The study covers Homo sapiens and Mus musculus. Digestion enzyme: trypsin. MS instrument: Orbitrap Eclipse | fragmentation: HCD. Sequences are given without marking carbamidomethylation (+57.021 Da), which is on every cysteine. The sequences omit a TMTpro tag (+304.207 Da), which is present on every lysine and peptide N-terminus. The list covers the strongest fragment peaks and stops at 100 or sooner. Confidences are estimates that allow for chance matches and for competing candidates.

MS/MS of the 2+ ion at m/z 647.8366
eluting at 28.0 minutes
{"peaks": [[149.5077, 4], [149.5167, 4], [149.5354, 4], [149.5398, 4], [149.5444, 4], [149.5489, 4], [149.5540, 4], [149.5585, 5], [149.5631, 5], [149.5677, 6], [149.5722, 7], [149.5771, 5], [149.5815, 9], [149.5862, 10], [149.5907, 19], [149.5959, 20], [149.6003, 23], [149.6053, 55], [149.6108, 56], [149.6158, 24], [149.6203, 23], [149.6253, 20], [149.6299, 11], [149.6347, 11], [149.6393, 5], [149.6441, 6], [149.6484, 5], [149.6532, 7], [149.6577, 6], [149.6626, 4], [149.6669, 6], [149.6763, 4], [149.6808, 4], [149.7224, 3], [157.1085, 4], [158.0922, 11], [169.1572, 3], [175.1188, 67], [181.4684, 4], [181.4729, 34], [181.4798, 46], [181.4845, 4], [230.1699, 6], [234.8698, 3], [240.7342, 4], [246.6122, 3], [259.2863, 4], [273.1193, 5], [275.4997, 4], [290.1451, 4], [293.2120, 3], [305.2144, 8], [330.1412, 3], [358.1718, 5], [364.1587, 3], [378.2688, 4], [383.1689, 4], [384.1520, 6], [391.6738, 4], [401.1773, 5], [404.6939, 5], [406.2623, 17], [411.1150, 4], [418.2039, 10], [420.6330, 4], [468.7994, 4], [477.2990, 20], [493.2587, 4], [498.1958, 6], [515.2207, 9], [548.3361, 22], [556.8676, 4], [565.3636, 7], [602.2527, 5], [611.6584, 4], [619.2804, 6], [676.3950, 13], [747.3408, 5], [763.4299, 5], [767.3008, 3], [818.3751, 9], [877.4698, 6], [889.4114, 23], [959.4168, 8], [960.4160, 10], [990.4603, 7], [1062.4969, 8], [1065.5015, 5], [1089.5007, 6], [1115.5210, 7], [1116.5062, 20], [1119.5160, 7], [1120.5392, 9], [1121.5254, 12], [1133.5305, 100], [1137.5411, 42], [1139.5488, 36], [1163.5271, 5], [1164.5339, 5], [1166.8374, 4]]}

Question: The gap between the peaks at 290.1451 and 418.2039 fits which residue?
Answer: The spacing comes out at 128.0588. That corresponds to glutamine (Q), residue mass 128.0586.

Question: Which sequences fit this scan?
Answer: TAAQSNQDR, 99%

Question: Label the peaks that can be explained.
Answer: 175.1188 -> y1, 290.1451 -> y2, 418.2039 -> y3, 619.2804 -> y5, 747.3408 -> y6, 818.3751 -> y7, 889.4114 -> y8, 406.2623 -> b1, 477.2990 -> b2, 548.3361 -> b3, 676.3950 -> b4, 763.4299 -> b5, 877.4698 -> b6, 157.1085 -> y1-H2O, 158.0922 -> y1-NH3, 273.1193 -> y2-NH3, 401.1773 -> y3-NH3, 515.2207 -> y4-NH3, 602.2527 -> y5-NH3, 378.2688 -> a1, 330.1412 -> internal QSN, 358.1718 -> internal AAQS, 305.2144 -> intact tag

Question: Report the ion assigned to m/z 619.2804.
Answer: You are looking at y5 at m/z 619.2804, which corresponds to the last 5 residues (SNQDR), charge 1+.

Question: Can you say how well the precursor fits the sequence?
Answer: The m/z should be 647.8372 in theory, so the error is -0.9 ppm.

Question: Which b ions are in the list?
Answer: b1, b2, b3, b4, b5 and b6.